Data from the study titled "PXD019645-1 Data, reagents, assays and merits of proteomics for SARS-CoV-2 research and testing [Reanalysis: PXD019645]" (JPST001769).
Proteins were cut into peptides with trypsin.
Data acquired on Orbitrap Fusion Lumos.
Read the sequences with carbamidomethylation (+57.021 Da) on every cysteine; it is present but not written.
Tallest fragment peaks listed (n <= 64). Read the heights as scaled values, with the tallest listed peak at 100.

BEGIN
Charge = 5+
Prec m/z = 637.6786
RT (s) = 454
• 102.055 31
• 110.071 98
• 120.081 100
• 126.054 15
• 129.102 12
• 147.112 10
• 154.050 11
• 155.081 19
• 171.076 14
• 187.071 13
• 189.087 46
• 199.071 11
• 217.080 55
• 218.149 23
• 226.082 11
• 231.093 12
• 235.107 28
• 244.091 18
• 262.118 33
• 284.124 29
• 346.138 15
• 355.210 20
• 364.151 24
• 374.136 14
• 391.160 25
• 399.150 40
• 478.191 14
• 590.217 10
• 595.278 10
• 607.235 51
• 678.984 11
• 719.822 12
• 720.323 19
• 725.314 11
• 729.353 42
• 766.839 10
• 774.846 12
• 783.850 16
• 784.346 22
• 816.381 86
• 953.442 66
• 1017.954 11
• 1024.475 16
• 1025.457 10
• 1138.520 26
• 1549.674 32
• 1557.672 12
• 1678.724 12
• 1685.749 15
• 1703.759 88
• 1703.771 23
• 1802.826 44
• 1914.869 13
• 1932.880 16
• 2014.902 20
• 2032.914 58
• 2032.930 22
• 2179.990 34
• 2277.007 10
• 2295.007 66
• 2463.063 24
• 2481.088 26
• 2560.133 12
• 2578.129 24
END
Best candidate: SEFNEPGEDFTEVHQNWNAHSSASEHAK
How sure: 0.99
Mods: none; Molecular formula: C136H190N40O50; Matched intensity: 85%; Bond coverage: 20 of 27; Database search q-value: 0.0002; Residues the ladder does not order: S1-E2, G7-E8, T11-E12, N16-W17, S22-E25
Assigned peaks:
  102.055 immonium E
  110.071 immonium H
  120.081 immonium F
  129.102 y_1-H2O
  147.112 y_1
  155.081 int PG
  187.071 int GE
  189.087 a_2
  199.071 b_2-H2O
  217.080 b_2
  218.149 y_2
  226.082 int NE-H2O
  244.091 int NE
  262.118 int FN
  284.124 int EPG
  346.138 b_3-H2O
  355.210 y_3
  364.151 b_3
  391.160 int EFN
  399.150 int PGED
  478.191 b_4
  607.235 b_5
  719.822 y_13^2
  720.323 y_13^2 13C
  729.353 y_7
  774.846 y_14-H2O^2
  783.850 y_14^2
  784.346 y_14^2 13C
  816.381 y_8
  953.442 y_9
  1024.475 y_10
  1138.520 y_11
  1549.674 y_14-NH3
  1685.749 y_15-H2O
  1703.759 y_15
  1802.826 y_16
  2014.902 y_18-H2O
  2032.914 y_18
  2179.990 y_19
  2277.007 y_20-H2O
  2295.007 y_20
  2463.063 y_22-H2O
  2481.088 y_22
  2560.133 y_23-H2O
  2578.129 y_23